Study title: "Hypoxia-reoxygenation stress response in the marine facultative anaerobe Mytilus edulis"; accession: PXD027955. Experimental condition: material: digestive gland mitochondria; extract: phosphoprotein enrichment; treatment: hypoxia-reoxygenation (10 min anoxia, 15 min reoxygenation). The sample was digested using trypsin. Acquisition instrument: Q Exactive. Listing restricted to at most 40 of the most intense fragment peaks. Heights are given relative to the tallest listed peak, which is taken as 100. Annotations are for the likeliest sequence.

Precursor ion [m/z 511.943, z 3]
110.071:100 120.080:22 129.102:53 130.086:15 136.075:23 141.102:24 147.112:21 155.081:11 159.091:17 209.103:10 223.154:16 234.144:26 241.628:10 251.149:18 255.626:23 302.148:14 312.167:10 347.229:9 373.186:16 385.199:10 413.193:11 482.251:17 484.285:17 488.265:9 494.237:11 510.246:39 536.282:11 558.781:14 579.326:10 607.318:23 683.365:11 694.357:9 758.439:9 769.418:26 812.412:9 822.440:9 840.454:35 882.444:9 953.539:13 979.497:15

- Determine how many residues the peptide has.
  The peptide is 15 residues long.

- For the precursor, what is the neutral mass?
  Taking the proton mass 1.00728 off the m/z and then multiplying by 3 gives 1532.807 Da.

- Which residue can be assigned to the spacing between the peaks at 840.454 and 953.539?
  The step is 113.085; leucine or isoleucine (L/I) has residue mass 113.084 and matches it.

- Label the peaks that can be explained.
  110.071 imm(H); 120.080 imm(F); 129.102 y(1)-H2O; 130.086 y(1)-NH3; 141.102 a(2); 147.112 y(1); 155.081 PG internal; 209.103 AH internal; 223.154 HL-CO internal; 234.144 y(2); 251.149 HL internal; 302.148 PGF internal; 347.229 y(3); 373.186 b(4); 413.193 GFAH internal; 484.285 y(4); 488.265 y(14)+++; 510.246 PGFAH internal; 683.365 y(13)++; 769.418 y(7); 840.454 y(8); 953.539 y(9)

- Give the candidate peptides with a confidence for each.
  APGFAHLAGLDHISK
Confidence: 99%
Could also be: none